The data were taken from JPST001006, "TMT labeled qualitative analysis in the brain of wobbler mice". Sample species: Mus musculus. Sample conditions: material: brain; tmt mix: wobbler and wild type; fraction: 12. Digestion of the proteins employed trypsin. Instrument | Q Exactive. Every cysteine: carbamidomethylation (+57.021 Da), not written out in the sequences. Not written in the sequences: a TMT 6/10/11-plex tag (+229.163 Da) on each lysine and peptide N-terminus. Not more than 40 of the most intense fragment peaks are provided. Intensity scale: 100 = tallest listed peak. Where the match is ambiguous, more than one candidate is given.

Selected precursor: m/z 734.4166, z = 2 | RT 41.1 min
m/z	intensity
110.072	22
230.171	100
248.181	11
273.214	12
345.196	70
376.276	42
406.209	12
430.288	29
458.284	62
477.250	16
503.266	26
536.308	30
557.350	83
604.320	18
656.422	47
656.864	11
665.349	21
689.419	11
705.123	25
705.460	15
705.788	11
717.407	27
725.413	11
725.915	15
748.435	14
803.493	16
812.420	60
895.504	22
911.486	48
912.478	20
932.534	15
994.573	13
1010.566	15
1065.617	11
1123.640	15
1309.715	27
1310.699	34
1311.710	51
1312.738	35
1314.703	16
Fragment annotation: 376.276 y_1+, 536.308 y_2+, 665.349 y_3+, 812.420 y_4+, 911.486 y_5+, 1010.566 y_6+, 1123.640 y_7+, 345.196 b_1+, 458.284 b_2+, 557.350 b_3+, 656.422 b_4+, 803.493 b_5+, 932.534 b_6+, 430.288 a_2+, 725.413 prec-H2O++, 725.915 prec-NH3++, 230.171 whole tag
Best hit: DLVVFECK
Assignment confidence: 0.99
Modifications: only the fixed ones
Calculated monoisotopic mass: 1466.8209 Da
Explained intensity: 60%
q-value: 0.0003
Organism: Mus musculus
Measured neutral mass: 1466.819 Da
Order taken from the database: none